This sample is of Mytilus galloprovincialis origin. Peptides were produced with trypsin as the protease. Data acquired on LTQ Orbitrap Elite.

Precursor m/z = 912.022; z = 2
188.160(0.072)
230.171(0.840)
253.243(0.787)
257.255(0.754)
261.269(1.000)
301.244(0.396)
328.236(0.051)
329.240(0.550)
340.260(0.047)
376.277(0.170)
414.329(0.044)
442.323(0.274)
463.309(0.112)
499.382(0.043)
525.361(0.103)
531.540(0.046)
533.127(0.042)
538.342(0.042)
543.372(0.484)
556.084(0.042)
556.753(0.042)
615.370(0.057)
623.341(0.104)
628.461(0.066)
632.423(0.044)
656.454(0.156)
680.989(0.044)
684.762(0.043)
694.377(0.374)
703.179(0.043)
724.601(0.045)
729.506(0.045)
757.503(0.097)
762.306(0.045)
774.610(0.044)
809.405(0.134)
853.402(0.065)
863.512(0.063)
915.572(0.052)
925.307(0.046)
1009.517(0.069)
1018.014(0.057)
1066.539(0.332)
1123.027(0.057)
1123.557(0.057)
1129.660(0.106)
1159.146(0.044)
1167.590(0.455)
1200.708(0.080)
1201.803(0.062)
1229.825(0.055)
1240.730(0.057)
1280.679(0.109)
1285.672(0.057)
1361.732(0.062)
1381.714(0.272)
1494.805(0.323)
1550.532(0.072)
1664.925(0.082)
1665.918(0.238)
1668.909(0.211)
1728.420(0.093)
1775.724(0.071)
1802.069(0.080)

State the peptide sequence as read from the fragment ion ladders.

Neutral mass 1822.029 Da (precursor m/z 912.022, 2+).

From the C-terminus, the y series, with water plus one proton (19.018) as its origin:
y1 376.277: +357.259 = K(+229.16)
y2 463.309: +87.032 = S
y3 623.341: +160.032 = C(+57.02)
y4 694.377: +71.036 = A
y5 809.405: +115.028 = D
y7 1009.517: +200.112 = tentatively L/I + S, or T + V, order unknown
y8 1066.539: +57.022 = G
y9 1167.590: +101.051 = T
y10 1280.679: +113.089 = L/I
y11 1381.714: +101.035 = T
y12 1494.805: +113.091 = L/I
From the end of the y ladder to the whole peptide (MH+): 328.23 = V with the terminal +229.16

b series, N-terminal residue first, counted from a proton (1.007):
b1 329.240: +328.233 = V with the terminal +229.16
b2 442.323: +113.083 = L/I
b3 543.372: +101.049 = T
b4 656.454: +113.082 = L/I
b5 757.503: +101.049 = T
b7 915.572: +158.069 = tentatively A + S, or G + T, order unknown
b9 1129.660: +214.088 = tentatively D + V, order unknown
b10 1200.708: +71.048 = A
Subtracting water and the last b ion from MH+: 604.32 = residues left unassigned

From b 915.572, y 1009.517 and the neutral mass: 101.04 = T
From b 915.572, y 809.405 and the neutral mass: 99.07 = V

The match is [+229.1629]-VITITGTVDAC[+57.0215]SK[+229.1629] (calculated mass 1822.028 Da). The mass differences alone cannot distinguish L from I.

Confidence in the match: 0.99
Ion assignments:
230.171  cleaved tag
301.244  a(1)
329.240  b(1)
376.277  y(1)
414.329  a(2)
442.323  b(2)
463.309  y(2)
525.361  b(3)-18
543.372  b(3)
623.341  y(3)
628.461  a(4)
656.454  b(4)
694.377  y(4)
729.506  a(5)
757.503  b(5)
809.405  y(5)
915.572  b(7)
1009.517  y(7)
1066.539  y(8)
1129.660  b(9)
1167.590  y(9)
1200.708  b(10)
1280.679  y(10)
1381.714  y(11)
1494.805  y(12)